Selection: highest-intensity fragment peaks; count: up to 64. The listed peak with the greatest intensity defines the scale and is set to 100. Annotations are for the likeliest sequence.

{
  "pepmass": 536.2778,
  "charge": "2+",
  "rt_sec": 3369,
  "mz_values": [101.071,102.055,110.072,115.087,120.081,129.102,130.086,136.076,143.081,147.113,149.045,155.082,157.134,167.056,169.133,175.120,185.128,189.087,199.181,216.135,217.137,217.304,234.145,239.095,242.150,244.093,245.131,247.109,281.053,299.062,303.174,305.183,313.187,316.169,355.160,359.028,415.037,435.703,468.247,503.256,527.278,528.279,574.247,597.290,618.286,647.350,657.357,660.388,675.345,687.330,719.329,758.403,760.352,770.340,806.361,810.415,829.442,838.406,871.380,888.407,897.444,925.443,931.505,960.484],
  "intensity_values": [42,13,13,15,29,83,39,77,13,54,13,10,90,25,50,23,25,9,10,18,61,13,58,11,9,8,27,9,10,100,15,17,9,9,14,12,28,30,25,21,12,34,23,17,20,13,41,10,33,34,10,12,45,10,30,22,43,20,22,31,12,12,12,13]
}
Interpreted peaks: 147.113: y1, 234.145: y2, 528.279: b4, 675.345: b5, 838.406: b6, 925.443: b7, 129.102: y1-H2O, 130.086: y1-NH3, 216.135: y2-H2O, 897.444: y7-H2O, 647.350: a5, 810.415: a6, 527.278: prec-H2O(2+), 102.055: Imm-E, 120.081: Imm-F, 136.076: Imm-Y
Best hit: RLEEFYSK (90%)
Elemental formula: C49H74N12O15; Intensity explained: 32%; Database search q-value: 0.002; Protein: Dystonin (DST, Q03001); Protein positions: 5282-5289; Neutral mass: 1070.541 Da
Probable second peptide in the scan: KADGSDLISTDAEQR, charge 3, m/z 535.93; its peaks: 175.120: y1, 503.256: y4, 574.247: b6, 618.286: y5, 687.330: b7, 719.329: y6, 806.361: y7

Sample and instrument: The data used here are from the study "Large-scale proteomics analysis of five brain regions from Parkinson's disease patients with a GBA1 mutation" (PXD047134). Organism of origin: Homo sapiens. Non-targeted proteomics of post-mortem brain tissue from Parkinson's disease patients with a GBA1 mutation, idiopathic Parkinson's disease patients and matched controls. The study asks how protein levels and pathways differ between these groups across five brain regions. Protease used: trypsin. Instrument = Q Exactive HF; fragmentation = HCD.